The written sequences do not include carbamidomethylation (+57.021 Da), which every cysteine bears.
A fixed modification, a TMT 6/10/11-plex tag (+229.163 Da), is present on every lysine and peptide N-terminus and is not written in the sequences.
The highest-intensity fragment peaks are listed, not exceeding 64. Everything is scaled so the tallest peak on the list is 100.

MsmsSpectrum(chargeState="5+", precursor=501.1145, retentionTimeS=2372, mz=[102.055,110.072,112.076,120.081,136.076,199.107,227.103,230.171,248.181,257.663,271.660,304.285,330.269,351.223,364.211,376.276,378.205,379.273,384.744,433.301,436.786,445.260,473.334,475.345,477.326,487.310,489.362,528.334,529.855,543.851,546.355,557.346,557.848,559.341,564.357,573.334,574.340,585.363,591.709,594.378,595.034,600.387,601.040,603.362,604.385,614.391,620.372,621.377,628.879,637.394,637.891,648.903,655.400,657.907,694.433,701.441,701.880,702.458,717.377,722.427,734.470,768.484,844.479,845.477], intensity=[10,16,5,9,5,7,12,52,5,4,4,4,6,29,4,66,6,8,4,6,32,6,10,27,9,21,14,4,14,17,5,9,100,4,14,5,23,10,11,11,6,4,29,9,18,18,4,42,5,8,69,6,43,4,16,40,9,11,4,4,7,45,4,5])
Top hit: AVKDELLSEKPEVK
P(correct): 99%
Other candidates: none in contention
Mods: only the fixed ones | Monoisotopic mass: 2500.5288 Da | Precursor error: +2.9 ppm | Cleavages seen: 10 of 13 | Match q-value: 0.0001 | Precursor neutral mass: 2500.536 Da
What each peak is:
557.848: b6++
637.891: y7++
376.276: y1
230.171: tag ion
701.441: y4
436.786: b4++
351.223: y4++
601.040: b10+++
475.345: y2
574.340: internal SEK
487.310: internal EK
604.385: y3
614.391: b7++
694.433: y8++
529.855: y5++
227.103: internal PE
594.378: y6++
102.055: imm. E
379.273: b3++
199.107: internal PE-CO
648.903: b8-H2O++
628.879: y7-H2O++
722.427: b9++
657.907: b8++
Likely also present: QSPLLIGSTK, 3+, precursor 501.32. Ions: b2 445.260, y2 477.326, y3 564.357, y4 621.377, b4 655.400, b5 768.484

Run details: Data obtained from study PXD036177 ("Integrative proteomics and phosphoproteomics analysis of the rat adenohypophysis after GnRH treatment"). Source species: Rattus norvegicus. Experimental condition: material: adenohypophysis; multiplexed conditions: negative control and GnRH (gonadorelin) treated. Proteins were cut into peptides with trypsin. Mass spectrometer: Q Exactive HF. Fragmentation method: HCD.